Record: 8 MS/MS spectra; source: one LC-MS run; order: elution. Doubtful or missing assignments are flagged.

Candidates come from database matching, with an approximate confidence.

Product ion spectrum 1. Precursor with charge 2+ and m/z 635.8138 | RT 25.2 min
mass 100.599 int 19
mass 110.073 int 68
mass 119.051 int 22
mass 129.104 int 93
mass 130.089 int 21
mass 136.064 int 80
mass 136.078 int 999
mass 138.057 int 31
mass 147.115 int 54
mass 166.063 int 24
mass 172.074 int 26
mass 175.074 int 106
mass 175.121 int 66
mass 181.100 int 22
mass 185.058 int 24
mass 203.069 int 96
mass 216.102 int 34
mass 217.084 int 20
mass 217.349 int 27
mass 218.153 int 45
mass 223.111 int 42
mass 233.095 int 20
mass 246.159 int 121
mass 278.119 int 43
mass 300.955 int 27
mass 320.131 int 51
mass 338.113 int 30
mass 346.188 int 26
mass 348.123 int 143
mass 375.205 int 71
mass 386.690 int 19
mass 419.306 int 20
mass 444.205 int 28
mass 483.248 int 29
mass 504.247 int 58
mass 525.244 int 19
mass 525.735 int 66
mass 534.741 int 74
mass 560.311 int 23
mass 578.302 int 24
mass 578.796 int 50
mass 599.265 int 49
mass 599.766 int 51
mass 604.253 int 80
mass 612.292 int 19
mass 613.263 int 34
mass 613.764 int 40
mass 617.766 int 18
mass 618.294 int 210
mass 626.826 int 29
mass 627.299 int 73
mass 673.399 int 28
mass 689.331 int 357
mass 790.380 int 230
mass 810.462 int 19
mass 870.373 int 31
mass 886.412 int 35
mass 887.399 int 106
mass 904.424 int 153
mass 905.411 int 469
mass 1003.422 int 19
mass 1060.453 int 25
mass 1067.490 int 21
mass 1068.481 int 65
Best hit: NGN(+0.98)SSHIENVAK, probability 0.50; else N(+0.98)GNSSHIENVAK, probability 0.30; else anything else, probability 0.20
Labelled peaks (best match):
mass 100.599 int 19 label ?
mass 110.073 int 68 label imm. H
mass 119.051 int 22 label ?
mass 129.104 int 93 label y1-H2O
mass 130.089 int 21 label y1-NH3
mass 136.064 int 80 label ?
mass 136.078 int 999 label ?
mass 138.057 int 31 label ?
mass 147.115 int 54 label y1
mass 166.063 int 24 label ?
mass 172.074 int 26 label b2
mass 175.074 int 106 label ?
mass 175.121 int 66 label ?
mass 181.100 int 22 label ?
mass 185.058 int 24 label ?
mass 203.069 int 96 label ?
mass 216.102 int 34 label ?
mass 217.084 int 20 label ?
mass 217.349 int 27 label ?
mass 218.153 int 45 label y2
mass 223.111 int 42 label ?
mass 233.095 int 20 label ?
mass 246.159 int 121 label ?
mass 278.119 int 43 label ?
mass 300.955 int 27 label ?
mass 320.131 int 51 label ?
mass 338.113 int 30 label ?
mass 346.188 int 26 label ?
mass 348.123 int 143 label ?
mass 375.205 int 71 label ?
mass 386.690 int 19 label ?
mass 419.306 int 20 label ?
mass 444.205 int 28 label ?
mass 483.248 int 29 label ?
mass 504.247 int 58 label ?
mass 525.244 int 19 label ?
mass 525.735 int 66 label ?
mass 534.741 int 74 label ?
mass 560.311 int 23 label y5
mass 578.302 int 24 label ?
mass 578.796 int 50 label y11^2
mass 599.265 int 49 label ?
mass 599.766 int 51 label ?
mass 604.253 int 80 label ?
mass 612.292 int 19 label ?
mass 613.263 int 34 label ?
mass 613.764 int 40 label ?
mass 617.766 int 18 label ?
mass 618.294 int 210 label ?
mass 626.826 int 29 label ?
mass 627.299 int 73 label parent-NH3^2
mass 673.399 int 28 label y6
mass 689.331 int 357 label ?
mass 790.380 int 230 label ?
mass 810.462 int 19 label y7
mass 870.373 int 31 label ?
mass 886.412 int 35 label ?
mass 887.399 int 106 label ?
mass 904.424 int 153 label ?
mass 905.411 int 469 label ?
mass 1003.422 int 19 label ?
mass 1060.453 int 25 label ?
mass 1067.490 int 21 label ?
mass 1068.481 int 65 label ?

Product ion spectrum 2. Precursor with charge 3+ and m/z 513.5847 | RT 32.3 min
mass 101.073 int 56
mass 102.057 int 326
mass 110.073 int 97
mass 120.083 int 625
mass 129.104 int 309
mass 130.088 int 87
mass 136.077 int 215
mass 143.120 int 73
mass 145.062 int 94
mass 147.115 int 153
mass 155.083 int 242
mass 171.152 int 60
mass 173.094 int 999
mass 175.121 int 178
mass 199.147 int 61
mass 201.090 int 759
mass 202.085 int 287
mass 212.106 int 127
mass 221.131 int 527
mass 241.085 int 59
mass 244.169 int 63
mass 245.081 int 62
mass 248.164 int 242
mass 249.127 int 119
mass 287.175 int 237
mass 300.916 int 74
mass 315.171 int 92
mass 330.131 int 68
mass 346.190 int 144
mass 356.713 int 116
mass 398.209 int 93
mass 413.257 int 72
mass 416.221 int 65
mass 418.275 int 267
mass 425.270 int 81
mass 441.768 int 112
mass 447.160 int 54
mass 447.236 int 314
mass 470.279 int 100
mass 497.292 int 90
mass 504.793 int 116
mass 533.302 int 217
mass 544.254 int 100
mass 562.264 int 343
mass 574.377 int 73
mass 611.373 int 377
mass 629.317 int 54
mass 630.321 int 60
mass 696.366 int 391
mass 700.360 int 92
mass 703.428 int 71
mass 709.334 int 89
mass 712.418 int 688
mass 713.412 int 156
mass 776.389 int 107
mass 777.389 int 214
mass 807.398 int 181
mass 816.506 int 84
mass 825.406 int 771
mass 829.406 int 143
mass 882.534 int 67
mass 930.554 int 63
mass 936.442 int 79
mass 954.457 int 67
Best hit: KVVEEDEFDTGNR as its M+1 isotope, probability 0.95
Labelled peaks:
mass 101.073 int 56 label ?
mass 102.057 int 326 label imm. E
mass 110.073 int 97 label ?
mass 120.083 int 625 label imm. F
mass 129.104 int 309 label ?
mass 130.088 int 87 label ?
mass 136.077 int 215 label ?
mass 143.120 int 73 label ?
mass 145.062 int 94 label ?
mass 147.115 int 153 label ?
mass 155.083 int 242 label ?
mass 171.152 int 60 label ?
mass 173.094 int 999 label ?
mass 175.121 int 178 label y1
mass 199.147 int 61 label ?
mass 201.090 int 759 label ?
mass 202.085 int 287 label ?
mass 212.106 int 127 label ?
mass 221.131 int 527 label ?
mass 241.085 int 59 label ?
mass 244.169 int 63 label ?
mass 245.081 int 62 label ?
mass 248.164 int 242 label ?
mass 249.127 int 119 label ?
mass 287.175 int 237 label ?
mass 300.916 int 74 label ?
mass 315.171 int 92 label ?
mass 330.131 int 68 label ?
mass 346.190 int 144 label y3
mass 356.713 int 116 label ?
mass 398.209 int 93 label ?
mass 413.257 int 72 label ?
mass 416.221 int 65 label ?
mass 418.275 int 267 label ?
mass 425.270 int 81 label ?
mass 441.768 int 112 label ?
mass 447.160 int 54 label ?
mass 447.236 int 314 label y4
mass 470.279 int 100 label ?
mass 497.292 int 90 label ?
mass 504.793 int 116 label ?
mass 533.302 int 217 label ?
mass 544.254 int 100 label y5-H2O
mass 562.264 int 343 label y5
mass 574.377 int 73 label ?
mass 611.373 int 377 label ?
mass 629.317 int 54 label ?
mass 630.321 int 60 label ?
mass 696.366 int 391 label ?
mass 700.360 int 92 label b6
mass 703.428 int 71 label ?
mass 709.334 int 89 label y6
mass 712.418 int 688 label ?
mass 713.412 int 156 label ?
mass 776.389 int 107 label ?
mass 777.389 int 214 label ?
mass 807.398 int 181 label ?
mass 816.506 int 84 label ?
mass 825.406 int 771 label ?
mass 829.406 int 143 label b7
mass 882.534 int 67 label ?
mass 930.554 int 63 label ?
mass 936.442 int 79 label ?
mass 954.457 int 67 label ?

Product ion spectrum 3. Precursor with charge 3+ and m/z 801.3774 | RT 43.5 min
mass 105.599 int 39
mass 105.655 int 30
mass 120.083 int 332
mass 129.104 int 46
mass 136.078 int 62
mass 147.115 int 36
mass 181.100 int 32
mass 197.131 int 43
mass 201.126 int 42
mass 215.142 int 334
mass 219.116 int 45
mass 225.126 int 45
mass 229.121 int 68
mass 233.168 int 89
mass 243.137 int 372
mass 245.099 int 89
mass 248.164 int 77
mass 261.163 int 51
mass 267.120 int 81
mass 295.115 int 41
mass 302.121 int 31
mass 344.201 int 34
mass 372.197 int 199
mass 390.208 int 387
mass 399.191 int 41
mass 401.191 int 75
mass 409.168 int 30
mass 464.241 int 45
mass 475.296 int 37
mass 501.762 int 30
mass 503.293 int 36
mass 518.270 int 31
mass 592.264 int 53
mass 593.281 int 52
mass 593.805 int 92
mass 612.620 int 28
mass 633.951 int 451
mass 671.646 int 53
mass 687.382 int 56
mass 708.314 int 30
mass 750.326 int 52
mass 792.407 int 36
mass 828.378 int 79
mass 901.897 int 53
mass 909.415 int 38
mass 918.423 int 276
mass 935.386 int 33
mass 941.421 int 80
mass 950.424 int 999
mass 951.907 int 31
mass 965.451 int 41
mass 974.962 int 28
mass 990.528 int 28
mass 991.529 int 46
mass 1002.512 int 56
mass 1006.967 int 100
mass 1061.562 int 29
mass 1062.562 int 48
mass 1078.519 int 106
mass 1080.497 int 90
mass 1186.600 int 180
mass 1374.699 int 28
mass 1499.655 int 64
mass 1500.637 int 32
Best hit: EIFLPM(+31.99)GVASSSADEKDESETK, probability 0.35; else anything else, probability 0.65
Labelled peaks:
mass 105.599 int 39 label ?
mass 105.655 int 30 label ?
mass 120.083 int 332 label imm. F
mass 129.104 int 46 label y1-H2O
mass 136.078 int 62 label ?
mass 147.115 int 36 label y1
mass 181.100 int 32 label ?
mass 197.131 int 43 label ?
mass 201.126 int 42 label ?
mass 215.142 int 334 label a2
mass 219.116 int 45 label ?
mass 225.126 int 45 label b2-H2O
mass 229.121 int 68 label ?
mass 233.168 int 89 label internal IF-CO
mass 243.137 int 372 label b2
mass 245.099 int 89 label ?
mass 248.164 int 77 label y2
mass 261.163 int 51 label internal IF
mass 267.120 int 81 label ?
mass 295.115 int 41 label ?
mass 302.121 int 31 label ?
mass 344.201 int 34 label ?
mass 372.197 int 199 label b3-H2O
mass 390.208 int 387 label b3
mass 399.191 int 41 label ?
mass 401.191 int 75 label ?
mass 409.168 int 30 label ?
mass 464.241 int 45 label y4
mass 475.296 int 37 label a4
mass 501.762 int 30 label ?
mass 503.293 int 36 label b4
mass 518.270 int 31 label ?
mass 592.264 int 53 label ?
mass 593.281 int 52 label y5
mass 593.805 int 92 label ?
mass 612.620 int 28 label ?
mass 633.951 int 451 label ?
mass 671.646 int 53 label y19^3
mass 687.382 int 56 label ?
mass 708.314 int 30 label y6
mass 750.326 int 52 label ?
mass 792.407 int 36 label ?
mass 828.378 int 79 label ?
mass 901.897 int 53 label y17^2
mass 909.415 int 38 label ?
mass 918.423 int 276 label ?
mass 935.386 int 33 label ?
mass 941.421 int 80 label y18-H2O^2
mass 950.424 int 999 label y18^2
mass 951.907 int 31 label ?
mass 965.451 int 41 label y8
mass 974.962 int 28 label ?
mass 990.528 int 28 label ?
mass 991.529 int 46 label ?
mass 1002.512 int 56 label ?
mass 1006.967 int 100 label y19^2
mass 1061.562 int 29 label ?
mass 1062.562 int 48 label ?
mass 1078.519 int 106 label ?
mass 1080.497 int 90 label y20^2
mass 1186.600 int 180 label ?
mass 1374.699 int 28 label ?
mass 1499.655 int 64 label ?
mass 1500.637 int 32 label ?

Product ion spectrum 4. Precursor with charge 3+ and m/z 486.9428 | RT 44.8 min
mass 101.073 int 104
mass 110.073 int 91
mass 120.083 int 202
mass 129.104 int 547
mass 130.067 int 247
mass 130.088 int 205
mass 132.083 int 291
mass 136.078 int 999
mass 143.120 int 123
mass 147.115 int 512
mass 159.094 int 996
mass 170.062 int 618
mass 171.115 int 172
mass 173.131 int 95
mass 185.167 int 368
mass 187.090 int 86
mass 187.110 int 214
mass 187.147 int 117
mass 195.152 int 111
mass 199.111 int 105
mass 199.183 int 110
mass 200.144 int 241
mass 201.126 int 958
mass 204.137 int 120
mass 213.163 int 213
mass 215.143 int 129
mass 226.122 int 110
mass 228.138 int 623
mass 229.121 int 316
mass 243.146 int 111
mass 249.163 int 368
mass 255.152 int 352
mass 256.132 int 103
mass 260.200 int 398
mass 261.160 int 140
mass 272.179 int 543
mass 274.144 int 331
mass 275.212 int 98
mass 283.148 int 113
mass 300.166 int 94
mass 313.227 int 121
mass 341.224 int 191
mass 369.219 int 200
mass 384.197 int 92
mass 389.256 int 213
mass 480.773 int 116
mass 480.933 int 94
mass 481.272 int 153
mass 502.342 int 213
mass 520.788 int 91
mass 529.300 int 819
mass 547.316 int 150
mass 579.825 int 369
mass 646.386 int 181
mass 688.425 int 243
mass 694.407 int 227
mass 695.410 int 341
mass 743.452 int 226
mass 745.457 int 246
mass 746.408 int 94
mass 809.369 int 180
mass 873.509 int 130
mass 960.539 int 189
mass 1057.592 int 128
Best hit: WLTPSGQWINKK as its M+1 isotope, probability 0.99
Labelled peaks:
mass 101.073 int 104 label imm. Q
mass 110.073 int 91 label ?
mass 120.083 int 202 label ?
mass 129.104 int 547 label y1-H2O
mass 130.067 int 247 label ?
mass 130.088 int 205 label y1-NH3
mass 132.083 int 291 label ?
mass 136.078 int 999 label ?
mass 143.120 int 123 label ?
mass 147.115 int 512 label y1
mass 159.094 int 996 label imm. W
mass 170.062 int 618 label ?
mass 171.115 int 172 label ?
mass 173.131 int 95 label ?
mass 185.167 int 368 label ?
mass 187.090 int 86 label ?
mass 187.110 int 214 label ?
mass 187.147 int 117 label ?
mass 195.152 int 111 label ?
mass 199.111 int 105 label ?
mass 199.183 int 110 label ?
mass 200.144 int 241 label ?
mass 201.126 int 958 label ?
mass 204.137 int 120 label ?
mass 213.163 int 213 label ?
mass 215.143 int 129 label ?
mass 226.122 int 110 label ?
mass 228.138 int 623 label ?
mass 229.121 int 316 label ?
mass 243.146 int 111 label ?
mass 249.163 int 368 label ?
mass 255.152 int 352 label ?
mass 256.132 int 103 label ?
mass 260.200 int 398 label ?
mass 261.160 int 140 label ?
mass 272.179 int 543 label a2
mass 274.144 int 331 label ?
mass 275.212 int 98 label y2
mass 283.148 int 113 label ?
mass 300.166 int 94 label ?
mass 313.227 int 121 label ?
mass 341.224 int 191 label ?
mass 369.219 int 200 label ?
mass 384.197 int 92 label ?
mass 389.256 int 213 label y3
mass 480.773 int 116 label y8^2
mass 480.933 int 94 label parent-NH3^3
mass 481.272 int 153 label parent-NH3^3 isotope
mass 502.342 int 213 label y4
mass 520.788 int 91 label y9-NH3^2
mass 529.300 int 819 label y9^2
mass 547.316 int 150 label ?
mass 579.825 int 369 label y10^2
mass 646.386 int 181 label ?
mass 688.425 int 243 label y5
mass 694.407 int 227 label ?
mass 695.410 int 341 label ?
mass 743.452 int 226 label ?
mass 745.457 int 246 label ?
mass 746.408 int 94 label ?
mass 809.369 int 180 label ?
mass 873.509 int 130 label y7
mass 960.539 int 189 label y8
mass 1057.592 int 128 label y9

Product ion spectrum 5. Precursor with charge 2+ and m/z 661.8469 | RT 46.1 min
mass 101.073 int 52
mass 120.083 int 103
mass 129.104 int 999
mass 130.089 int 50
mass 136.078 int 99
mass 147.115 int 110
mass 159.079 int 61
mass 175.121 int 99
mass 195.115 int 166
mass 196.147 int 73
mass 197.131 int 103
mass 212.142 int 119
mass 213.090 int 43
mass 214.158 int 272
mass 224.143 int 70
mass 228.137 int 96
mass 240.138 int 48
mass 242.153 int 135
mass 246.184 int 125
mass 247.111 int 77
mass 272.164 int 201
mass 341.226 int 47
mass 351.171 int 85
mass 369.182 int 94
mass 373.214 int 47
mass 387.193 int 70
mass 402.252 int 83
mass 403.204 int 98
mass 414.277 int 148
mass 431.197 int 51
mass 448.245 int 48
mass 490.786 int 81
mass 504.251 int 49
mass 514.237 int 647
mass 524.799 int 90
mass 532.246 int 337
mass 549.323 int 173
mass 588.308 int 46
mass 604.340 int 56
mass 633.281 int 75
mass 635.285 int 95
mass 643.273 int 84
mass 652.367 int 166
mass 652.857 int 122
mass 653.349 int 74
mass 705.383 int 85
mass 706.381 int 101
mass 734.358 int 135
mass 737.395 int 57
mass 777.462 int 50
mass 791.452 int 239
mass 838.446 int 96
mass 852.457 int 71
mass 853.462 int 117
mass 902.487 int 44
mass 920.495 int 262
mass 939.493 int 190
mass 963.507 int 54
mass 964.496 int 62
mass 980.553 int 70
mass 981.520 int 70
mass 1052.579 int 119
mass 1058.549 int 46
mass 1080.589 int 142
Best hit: (-18.01)-EYKEELFNLR, probability 0.75; else anything else, probability 0.25
Labelled peaks:
mass 101.073 int 52 label ?
mass 120.083 int 103 label imm. F
mass 129.104 int 999 label ?
mass 130.089 int 50 label ?
mass 136.078 int 99 label imm. Y
mass 147.115 int 110 label ?
mass 159.079 int 61 label ?
mass 175.121 int 99 label y1
mass 195.115 int 166 label ?
mass 196.147 int 73 label ?
mass 197.131 int 103 label ?
mass 212.142 int 119 label ?
mass 213.090 int 43 label ?
mass 214.158 int 272 label ?
mass 224.143 int 70 label ?
mass 228.137 int 96 label ?
mass 240.138 int 48 label ?
mass 242.153 int 135 label ?
mass 246.184 int 125 label ?
mass 247.111 int 77 label a2
mass 272.164 int 201 label ?
mass 341.226 int 47 label ?
mass 351.171 int 85 label ?
mass 369.182 int 94 label internal KEE-H2O
mass 373.214 int 47 label ?
mass 387.193 int 70 label internal KEE
mass 402.252 int 83 label y3
mass 403.204 int 98 label b3
mass 414.277 int 148 label ?
mass 431.197 int 51 label ?
mass 448.245 int 48 label ?
mass 490.786 int 81 label ?
mass 504.251 int 49 label a4
mass 514.237 int 647 label b4-H2O
mass 524.799 int 90 label y8^2
mass 532.246 int 337 label b4
mass 549.323 int 173 label y4
mass 588.308 int 46 label ?
mass 604.340 int 56 label ?
mass 633.281 int 75 label ?
mass 635.285 int 95 label ?
mass 643.273 int 84 label ?
mass 652.367 int 166 label ?
mass 652.857 int 122 label ?
mass 653.349 int 74 label ?
mass 705.383 int 85 label ?
mass 706.381 int 101 label ?
mass 734.358 int 135 label ?
mass 737.395 int 57 label ?
mass 777.462 int 50 label ?
mass 791.452 int 239 label y6
mass 838.446 int 96 label ?
mass 852.457 int 71 label ?
mass 853.462 int 117 label ?
mass 902.487 int 44 label y7-H2O
mass 920.495 int 262 label y7
mass 939.493 int 190 label ?
mass 963.507 int 54 label ?
mass 964.496 int 62 label ?
mass 980.553 int 70 label ?
mass 981.520 int 70 label ?
mass 1052.579 int 119 label ?
mass 1058.549 int 46 label ?
mass 1080.589 int 142 label ?

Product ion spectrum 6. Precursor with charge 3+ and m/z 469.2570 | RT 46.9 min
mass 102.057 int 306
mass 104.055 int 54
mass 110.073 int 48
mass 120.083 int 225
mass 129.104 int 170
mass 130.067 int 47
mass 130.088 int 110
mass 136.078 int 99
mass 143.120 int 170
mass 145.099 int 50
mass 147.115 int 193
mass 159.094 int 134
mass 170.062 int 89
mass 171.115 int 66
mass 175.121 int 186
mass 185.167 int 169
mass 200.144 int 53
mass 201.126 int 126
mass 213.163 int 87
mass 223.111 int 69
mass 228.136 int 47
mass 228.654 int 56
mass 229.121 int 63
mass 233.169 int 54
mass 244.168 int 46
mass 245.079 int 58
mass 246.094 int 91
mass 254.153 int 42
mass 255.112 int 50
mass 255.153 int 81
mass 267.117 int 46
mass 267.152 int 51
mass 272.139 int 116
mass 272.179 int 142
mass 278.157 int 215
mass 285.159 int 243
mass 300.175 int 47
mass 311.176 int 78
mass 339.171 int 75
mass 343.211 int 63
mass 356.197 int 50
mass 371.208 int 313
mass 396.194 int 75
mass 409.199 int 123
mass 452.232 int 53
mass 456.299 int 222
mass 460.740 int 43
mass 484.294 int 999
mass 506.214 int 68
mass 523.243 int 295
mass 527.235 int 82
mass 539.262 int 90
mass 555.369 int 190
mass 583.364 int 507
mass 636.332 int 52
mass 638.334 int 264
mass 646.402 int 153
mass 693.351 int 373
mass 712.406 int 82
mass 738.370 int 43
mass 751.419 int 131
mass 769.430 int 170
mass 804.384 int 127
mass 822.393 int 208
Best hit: DRVIVEGINMMK as its M+1 isotope, probability 0.99
Labelled peaks:
mass 102.057 int 306 label imm. E
mass 104.055 int 54 label imm. M
mass 110.073 int 48 label ?
mass 120.083 int 225 label ?
mass 129.104 int 170 label y1-H2O
mass 130.067 int 47 label ?
mass 130.088 int 110 label y1-NH3
mass 136.078 int 99 label ?
mass 143.120 int 170 label internal GI-CO
mass 145.099 int 50 label ?
mass 147.115 int 193 label y1
mass 159.094 int 134 label ?
mass 170.062 int 89 label ?
mass 171.115 int 66 label internal GI
mass 175.121 int 186 label ?
mass 185.167 int 169 label internal VI-CO
mass 200.144 int 53 label internal IN-CO
mass 201.126 int 126 label internal VE-CO
mass 213.163 int 87 label internal VI
mass 223.111 int 69 label ?
mass 228.136 int 47 label internal IN
mass 228.654 int 56 label ?
mass 229.121 int 63 label internal VE
mass 233.169 int 54 label ?
mass 244.168 int 46 label ?
mass 245.079 int 58 label ?
mass 246.094 int 91 label internal NM
mass 254.153 int 42 label ?
mass 255.112 int 50 label b2-NH3
mass 255.153 int 81 label ?
mass 267.117 int 46 label ?
mass 267.152 int 51 label ?
mass 272.139 int 116 label b2
mass 272.179 int 142 label ?
mass 278.157 int 215 label y2
mass 285.159 int 243 label internal GIN
mass 300.175 int 47 label ?
mass 311.176 int 78 label ?
mass 339.171 int 75 label ?
mass 343.211 int 63 label a3
mass 356.197 int 50 label ?
mass 371.208 int 313 label b3
mass 396.194 int 75 label ?
mass 409.199 int 123 label y3
mass 452.232 int 53 label y8-H2O^2
mass 456.299 int 222 label a4
mass 460.740 int 43 label ?
mass 484.294 int 999 label b4
mass 506.214 int 68 label y4-NH3
mass 523.243 int 295 label y4
mass 527.235 int 82 label ?
mass 539.262 int 90 label ?
mass 555.369 int 190 label a5
mass 583.364 int 507 label b5
mass 636.332 int 52 label y5
mass 638.334 int 264 label ?
mass 646.402 int 153 label ?
mass 693.351 int 373 label y6
mass 712.406 int 82 label b6
mass 738.370 int 43 label ?
mass 751.419 int 131 label b7-H2O
mass 769.430 int 170 label b7
mass 804.384 int 127 label y7-H2O
mass 822.393 int 208 label y7

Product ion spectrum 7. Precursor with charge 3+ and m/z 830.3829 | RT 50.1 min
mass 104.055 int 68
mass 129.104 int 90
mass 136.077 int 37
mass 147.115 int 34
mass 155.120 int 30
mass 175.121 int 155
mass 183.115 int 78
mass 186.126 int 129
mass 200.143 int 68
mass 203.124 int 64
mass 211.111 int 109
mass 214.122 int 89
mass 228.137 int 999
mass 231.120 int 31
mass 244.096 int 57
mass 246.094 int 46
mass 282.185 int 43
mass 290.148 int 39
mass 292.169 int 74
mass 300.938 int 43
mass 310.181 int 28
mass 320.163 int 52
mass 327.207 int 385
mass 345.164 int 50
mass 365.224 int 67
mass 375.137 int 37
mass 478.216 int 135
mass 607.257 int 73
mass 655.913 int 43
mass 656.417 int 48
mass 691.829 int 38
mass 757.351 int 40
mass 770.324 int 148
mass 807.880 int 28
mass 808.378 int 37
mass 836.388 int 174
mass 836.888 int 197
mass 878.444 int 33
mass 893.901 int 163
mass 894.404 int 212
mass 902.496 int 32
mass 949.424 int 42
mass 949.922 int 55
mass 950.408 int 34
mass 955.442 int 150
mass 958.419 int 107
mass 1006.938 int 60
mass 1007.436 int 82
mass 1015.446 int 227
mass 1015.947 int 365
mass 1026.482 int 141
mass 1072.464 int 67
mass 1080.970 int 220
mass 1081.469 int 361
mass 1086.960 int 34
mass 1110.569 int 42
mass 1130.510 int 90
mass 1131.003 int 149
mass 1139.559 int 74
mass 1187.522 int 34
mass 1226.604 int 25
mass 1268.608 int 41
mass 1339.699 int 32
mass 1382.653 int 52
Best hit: INVMNEDGTMNELAGKYEGMDR as its M+2 isotope, probability 0.99
Labelled peaks:
mass 104.055 int 68 label imm. M
mass 129.104 int 90 label ?
mass 136.077 int 37 label imm. Y
mass 147.115 int 34 label ?
mass 155.120 int 30 label ?
mass 175.121 int 155 label y1
mass 183.115 int 78 label ?
mass 186.126 int 129 label internal GK
mass 200.143 int 68 label a2
mass 203.124 int 64 label internal VM-CO
mass 211.111 int 109 label b2-NH3
mass 214.122 int 89 label internal NV
mass 228.137 int 999 label b2
mass 231.120 int 31 label internal VM
mass 244.096 int 57 label internal NE
mass 246.094 int 46 label internal MN
mass 282.185 int 43 label ?
mass 290.148 int 39 label y2
mass 292.169 int 74 label internal KY
mass 300.938 int 43 label ?
mass 310.181 int 28 label b3-NH3
mass 320.163 int 52 label ?
mass 327.207 int 385 label b3
mass 345.164 int 50 label internal NVM
mass 365.224 int 67 label ?
mass 375.137 int 37 label internal MNE
mass 478.216 int 135 label y4
mass 607.257 int 73 label y5
mass 655.913 int 43 label ?
mass 656.417 int 48 label ?
mass 691.829 int 38 label y12^2
mass 757.351 int 40 label y13^2
mass 770.324 int 148 label y6
mass 807.880 int 28 label y14^2
mass 808.378 int 37 label y14^2 isotope
mass 836.388 int 174 label y15^2
mass 836.888 int 197 label y15^2 isotope
mass 878.444 int 33 label ?
mass 893.901 int 163 label y16^2
mass 894.404 int 212 label y16^2 isotope
mass 902.496 int 32 label ?
mass 949.424 int 42 label y17-H2O^2
mass 949.922 int 55 label y17-H2O^2 isotope
mass 950.408 int 34 label ?
mass 955.442 int 150 label y8
mass 958.419 int 107 label y17^2
mass 1006.938 int 60 label y18-NH3^2
mass 1007.436 int 82 label y18-NH3^2 isotope
mass 1015.446 int 227 label y18^2
mass 1015.947 int 365 label y18^2 isotope
mass 1026.482 int 141 label y9
mass 1072.464 int 67 label y19-NH3^2
mass 1080.970 int 220 label y19^2
mass 1081.469 int 361 label y19^2 isotope
mass 1086.960 int 34 label ?
mass 1110.569 int 42 label ?
mass 1130.510 int 90 label y20^2
mass 1131.003 int 149 label y20^2 isotope
mass 1139.559 int 74 label y10
mass 1187.522 int 34 label y21^2
mass 1226.604 int 25 label ?
mass 1268.608 int 41 label y11
mass 1339.699 int 32 label ?
mass 1382.653 int 52 label y12

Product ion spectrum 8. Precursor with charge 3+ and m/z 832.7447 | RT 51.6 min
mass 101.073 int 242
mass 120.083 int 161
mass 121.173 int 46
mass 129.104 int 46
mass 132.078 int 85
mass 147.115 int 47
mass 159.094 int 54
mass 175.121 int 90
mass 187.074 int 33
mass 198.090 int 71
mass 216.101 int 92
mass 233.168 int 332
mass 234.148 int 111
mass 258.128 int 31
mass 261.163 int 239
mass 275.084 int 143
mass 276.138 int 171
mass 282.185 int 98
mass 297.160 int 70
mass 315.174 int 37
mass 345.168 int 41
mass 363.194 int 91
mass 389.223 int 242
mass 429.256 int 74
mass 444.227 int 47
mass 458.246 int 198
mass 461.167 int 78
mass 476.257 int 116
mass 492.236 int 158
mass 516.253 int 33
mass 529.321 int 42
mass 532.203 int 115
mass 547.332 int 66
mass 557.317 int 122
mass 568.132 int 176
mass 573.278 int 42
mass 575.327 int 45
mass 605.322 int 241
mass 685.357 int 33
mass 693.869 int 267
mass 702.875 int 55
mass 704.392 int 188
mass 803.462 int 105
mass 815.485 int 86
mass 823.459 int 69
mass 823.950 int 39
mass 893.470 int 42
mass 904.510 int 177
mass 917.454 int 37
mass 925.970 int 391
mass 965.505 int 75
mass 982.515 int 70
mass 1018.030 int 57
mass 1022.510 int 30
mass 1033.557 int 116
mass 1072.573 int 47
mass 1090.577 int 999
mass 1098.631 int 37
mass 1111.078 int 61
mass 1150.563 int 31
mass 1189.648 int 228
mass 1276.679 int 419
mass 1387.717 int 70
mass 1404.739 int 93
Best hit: NC(+57.02)WALPGGFVDKQEATTATC(+57.02)LR as its M+1 isotope, probability 0.90
Labelled peaks:
mass 101.073 int 242 label imm. Q
mass 120.083 int 161 label imm. F
mass 121.173 int 46 label ?
mass 129.104 int 46 label ?
mass 132.078 int 85 label ?
mass 147.115 int 47 label ?
mass 159.094 int 54 label imm. W
mass 175.121 int 90 label y1
mass 187.074 int 33 label ?
mass 198.090 int 71 label ?
mass 216.101 int 92 label ?
mass 233.168 int 332 label ?
mass 234.148 int 111 label ?
mass 258.128 int 31 label ?
mass 261.163 int 239 label ?
mass 275.084 int 143 label b2
mass 276.138 int 171 label ?
mass 282.185 int 98 label ?
mass 297.160 int 70 label ?
mass 315.174 int 37 label ?
mass 345.168 int 41 label ?
mass 363.194 int 91 label ?
mass 389.223 int 242 label ?
mass 429.256 int 74 label ?
mass 444.227 int 47 label ?
mass 458.246 int 198 label ?
mass 461.167 int 78 label b3
mass 476.257 int 116 label ?
mass 492.236 int 158 label ?
mass 516.253 int 33 label ?
mass 529.321 int 42 label ?
mass 532.203 int 115 label b4
mass 547.332 int 66 label ?
mass 557.317 int 122 label ?
mass 568.132 int 176 label ?
mass 573.278 int 42 label ?
mass 575.327 int 45 label ?
mass 605.322 int 241 label ?
mass 685.357 int 33 label ?
mass 693.869 int 267 label ?
mass 702.875 int 55 label ?
mass 704.392 int 188 label ?
mass 803.462 int 105 label ?
mass 815.485 int 86 label ?
mass 823.459 int 69 label ?
mass 823.950 int 39 label ?
mass 893.470 int 42 label y8
mass 904.510 int 177 label ?
mass 917.454 int 37 label y17-NH3^2
mass 925.970 int 391 label y17^2
mass 965.505 int 75 label ?
mass 982.515 int 70 label y18^2
mass 1018.030 int 57 label y19^2
mass 1022.510 int 30 label y9
mass 1033.557 int 116 label ?
mass 1072.573 int 47 label ?
mass 1090.577 int 999 label ?
mass 1098.631 int 37 label ?
mass 1111.078 int 61 label y20^2
mass 1150.563 int 31 label y10
mass 1189.648 int 228 label ?
mass 1276.679 int 419 label ?
mass 1387.717 int 70 label ?
mass 1404.739 int 93 label ?

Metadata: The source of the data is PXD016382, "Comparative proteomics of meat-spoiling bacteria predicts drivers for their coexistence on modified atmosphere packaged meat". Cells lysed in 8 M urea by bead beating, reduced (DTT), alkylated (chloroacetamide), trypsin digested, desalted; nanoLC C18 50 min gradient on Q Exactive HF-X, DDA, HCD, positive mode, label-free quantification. Sample conditions: material: bacterial cells; medium: meat simulation medium; time: exponential growth phase. The protein sample was treated with trypsin for digestion. These are HCD spectra acquired on Q Exactive HF-X.